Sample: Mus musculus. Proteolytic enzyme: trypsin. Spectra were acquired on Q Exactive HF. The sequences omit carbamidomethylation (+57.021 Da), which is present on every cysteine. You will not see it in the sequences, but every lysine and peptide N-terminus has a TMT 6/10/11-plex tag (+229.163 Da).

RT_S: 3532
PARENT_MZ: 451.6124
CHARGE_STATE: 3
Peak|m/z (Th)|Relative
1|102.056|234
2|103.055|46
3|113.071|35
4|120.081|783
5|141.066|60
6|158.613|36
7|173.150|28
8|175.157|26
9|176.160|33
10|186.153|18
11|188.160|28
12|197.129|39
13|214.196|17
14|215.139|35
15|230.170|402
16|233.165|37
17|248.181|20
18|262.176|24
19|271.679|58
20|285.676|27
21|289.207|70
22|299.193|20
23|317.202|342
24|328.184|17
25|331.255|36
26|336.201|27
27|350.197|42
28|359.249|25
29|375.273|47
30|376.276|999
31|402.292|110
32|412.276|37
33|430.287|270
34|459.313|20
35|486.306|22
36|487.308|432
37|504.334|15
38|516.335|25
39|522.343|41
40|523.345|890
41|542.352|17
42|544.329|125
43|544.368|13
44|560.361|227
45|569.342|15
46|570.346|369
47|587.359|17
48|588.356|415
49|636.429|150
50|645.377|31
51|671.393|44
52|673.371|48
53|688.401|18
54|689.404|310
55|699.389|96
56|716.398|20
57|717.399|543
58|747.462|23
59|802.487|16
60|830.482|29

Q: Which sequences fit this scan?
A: SLGTELFK
Confidence: 99%

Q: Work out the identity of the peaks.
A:
376.28: y1+
523.35: y2+
120.08: imm F
717.40: b5+
487.31: b3+
588.36: b4+
230.17: cleaved tag
570.35: b4-H2O+
317.20: b1+
689.40: a5+
430.29: b2+
102.06: imm E
560.36: a4+
636.43: y3+
402.29: a2+
699.39: b5-H2O+
289.21: a1+
412.28: b2-H2O+
830.48: b6+
359.25: y1-NH3+
262.18: y2++
747.46: y4-H2O+
459.31: a3+
802.49: a6+

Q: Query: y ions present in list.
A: y1, y2 and y3.

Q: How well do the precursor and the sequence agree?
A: Calculation gives m/z 451.6112, hence an error of +2.7 ppm.